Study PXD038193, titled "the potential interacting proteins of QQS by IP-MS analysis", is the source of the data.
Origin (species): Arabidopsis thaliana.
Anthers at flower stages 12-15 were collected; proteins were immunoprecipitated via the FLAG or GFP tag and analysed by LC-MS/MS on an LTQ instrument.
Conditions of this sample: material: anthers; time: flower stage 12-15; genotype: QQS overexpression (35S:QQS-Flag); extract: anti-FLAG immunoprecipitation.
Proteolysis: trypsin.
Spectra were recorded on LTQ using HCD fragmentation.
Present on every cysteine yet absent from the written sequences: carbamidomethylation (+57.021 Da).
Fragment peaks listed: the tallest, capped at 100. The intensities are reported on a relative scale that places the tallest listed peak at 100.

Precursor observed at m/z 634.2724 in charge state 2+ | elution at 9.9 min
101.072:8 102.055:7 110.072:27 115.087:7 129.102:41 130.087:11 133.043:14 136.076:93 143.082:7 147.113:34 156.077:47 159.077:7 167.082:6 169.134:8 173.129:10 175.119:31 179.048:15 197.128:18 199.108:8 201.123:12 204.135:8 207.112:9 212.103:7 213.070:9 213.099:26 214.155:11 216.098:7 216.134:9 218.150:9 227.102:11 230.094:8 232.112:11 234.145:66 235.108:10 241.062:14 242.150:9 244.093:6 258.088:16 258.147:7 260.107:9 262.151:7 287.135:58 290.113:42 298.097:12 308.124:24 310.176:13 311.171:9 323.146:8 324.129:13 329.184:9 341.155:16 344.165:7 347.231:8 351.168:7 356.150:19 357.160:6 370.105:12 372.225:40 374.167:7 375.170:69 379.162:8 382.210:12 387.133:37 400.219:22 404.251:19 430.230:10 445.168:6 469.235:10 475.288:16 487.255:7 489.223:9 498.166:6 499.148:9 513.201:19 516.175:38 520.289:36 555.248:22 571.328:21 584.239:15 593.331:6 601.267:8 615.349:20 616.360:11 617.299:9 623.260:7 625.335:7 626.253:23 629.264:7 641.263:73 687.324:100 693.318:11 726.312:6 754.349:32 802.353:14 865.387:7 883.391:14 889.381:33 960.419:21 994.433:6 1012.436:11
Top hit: GSYASDPTGPCR
Reliability: secure, 99%
Other possibilities: none found
Monoisotopic mass: 1266.5299 Da; Error: +0.3 ppm; Share of listed intensity explained: 22%; Bond coverage: 6 of 11; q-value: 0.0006
Peak assignments: y1 175.119 | y4 489.223 | y6 687.324 | y6^2 344.165 | y7 802.353 | y8 889.381 | y9 960.419 | b3 308.124 | b4 379.162 | b3-18 290.113 | a4 351.168 | Imm-C(cam) 133.043 | Imm-Y 136.076